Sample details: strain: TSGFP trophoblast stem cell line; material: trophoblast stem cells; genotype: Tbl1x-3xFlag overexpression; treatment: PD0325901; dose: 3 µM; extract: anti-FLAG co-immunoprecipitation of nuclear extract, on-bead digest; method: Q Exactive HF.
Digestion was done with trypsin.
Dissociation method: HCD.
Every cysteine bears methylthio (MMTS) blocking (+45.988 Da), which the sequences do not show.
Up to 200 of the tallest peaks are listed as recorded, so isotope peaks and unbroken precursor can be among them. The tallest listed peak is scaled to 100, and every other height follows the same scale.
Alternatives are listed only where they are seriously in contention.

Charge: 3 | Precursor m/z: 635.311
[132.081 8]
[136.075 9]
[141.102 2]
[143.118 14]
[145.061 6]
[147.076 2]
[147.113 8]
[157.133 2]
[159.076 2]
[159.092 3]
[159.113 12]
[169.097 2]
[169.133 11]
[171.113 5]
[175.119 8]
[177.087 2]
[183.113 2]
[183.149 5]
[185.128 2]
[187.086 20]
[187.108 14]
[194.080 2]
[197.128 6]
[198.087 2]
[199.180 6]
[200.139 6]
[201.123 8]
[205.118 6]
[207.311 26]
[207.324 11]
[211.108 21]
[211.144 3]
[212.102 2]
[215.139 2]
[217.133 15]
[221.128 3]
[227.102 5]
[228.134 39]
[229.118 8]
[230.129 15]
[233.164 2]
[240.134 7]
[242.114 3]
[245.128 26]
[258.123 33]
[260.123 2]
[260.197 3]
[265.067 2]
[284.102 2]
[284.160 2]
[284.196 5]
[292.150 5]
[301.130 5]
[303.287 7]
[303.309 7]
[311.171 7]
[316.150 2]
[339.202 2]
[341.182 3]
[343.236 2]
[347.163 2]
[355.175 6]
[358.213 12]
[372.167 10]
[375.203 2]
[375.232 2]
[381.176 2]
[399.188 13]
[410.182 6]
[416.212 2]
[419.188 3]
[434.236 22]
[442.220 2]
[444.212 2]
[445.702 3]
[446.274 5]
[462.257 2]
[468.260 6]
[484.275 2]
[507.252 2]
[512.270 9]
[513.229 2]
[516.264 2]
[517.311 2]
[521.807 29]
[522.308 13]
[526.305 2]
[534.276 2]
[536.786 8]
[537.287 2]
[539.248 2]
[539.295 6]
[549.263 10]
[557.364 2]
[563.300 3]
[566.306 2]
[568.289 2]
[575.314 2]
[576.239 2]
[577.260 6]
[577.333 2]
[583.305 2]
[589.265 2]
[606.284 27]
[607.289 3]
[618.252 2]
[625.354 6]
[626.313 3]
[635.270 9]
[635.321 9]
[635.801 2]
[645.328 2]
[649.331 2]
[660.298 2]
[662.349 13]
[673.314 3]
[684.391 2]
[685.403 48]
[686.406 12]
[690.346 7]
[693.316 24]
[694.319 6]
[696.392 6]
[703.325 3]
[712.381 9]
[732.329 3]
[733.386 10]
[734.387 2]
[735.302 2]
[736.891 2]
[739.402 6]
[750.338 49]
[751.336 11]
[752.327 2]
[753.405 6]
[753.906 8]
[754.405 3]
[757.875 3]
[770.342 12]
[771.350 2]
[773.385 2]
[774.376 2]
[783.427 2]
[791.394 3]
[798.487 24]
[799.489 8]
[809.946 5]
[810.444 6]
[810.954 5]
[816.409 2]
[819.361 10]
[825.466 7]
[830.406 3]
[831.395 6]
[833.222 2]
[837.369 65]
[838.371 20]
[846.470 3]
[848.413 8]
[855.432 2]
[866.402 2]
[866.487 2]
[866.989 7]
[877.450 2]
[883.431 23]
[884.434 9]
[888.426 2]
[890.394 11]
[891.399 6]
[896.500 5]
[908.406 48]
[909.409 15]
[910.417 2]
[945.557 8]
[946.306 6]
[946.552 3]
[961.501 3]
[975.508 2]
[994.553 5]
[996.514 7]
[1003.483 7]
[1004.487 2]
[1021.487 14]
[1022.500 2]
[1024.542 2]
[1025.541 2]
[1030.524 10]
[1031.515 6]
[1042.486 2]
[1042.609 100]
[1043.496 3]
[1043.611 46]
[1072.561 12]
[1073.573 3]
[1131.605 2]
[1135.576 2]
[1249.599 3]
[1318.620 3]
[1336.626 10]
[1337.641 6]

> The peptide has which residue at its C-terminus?
It is arginine (R).

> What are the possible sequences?
- AWNPVSDLLASGSGDSTAR, confident, 99%

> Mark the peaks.
159.092	W immonium
175.119	y1
230.129	a2
242.114	STA-H2O internal
258.123	b2
260.123	STA internal
284.160	PVS internal
311.171	NPV internal
316.150	SDL internal
347.163	y7(2+)
372.167	b3
399.188	PVSD internal
410.182	y9-H2O(2+)
419.188	y9(2+)
434.236	y4
445.702	y10-H2O(2+)
512.270	PVSDL internal
549.263	y5
568.289	b5
606.284	y6
607.289	y6 isotope
625.354	PVSDLL internal
693.316	y7
694.319	y7 isotope
732.329	y8-H2O
750.338	y8
751.336	y8 isotope
757.875	y16-H2O(2+)
770.342	b7
771.350	b7 isotope
819.361	y9-H2O
837.369	y9
838.371	y9 isotope
855.432	a8
866.402	b8-NH3
883.431	b8
884.434	b8 isotope
890.394	y10-H2O
891.399	y10-H2O isotope
908.406	y10
909.409	y10 isotope
910.417	y10 2nd isotope
996.514	b9
1003.483	y11-H2O
1004.487	y11-H2O isotope
1021.487	y11
1022.500	y11 isotope
1249.599	y13
1318.620	y14-H2O
1336.626	y14
1337.641	y14 isotope

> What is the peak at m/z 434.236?
That peak, m/z 434.236, is y4: the last 4 residues (STAR), charge 1+.

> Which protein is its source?
F-box-like/WD repeat-containing protein TBL1X (Tbl1x, Q9QXE7), residues 189 to 207 (shared; other genes: 1).

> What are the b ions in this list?
b2, b3, b5, b7, b8 and b9.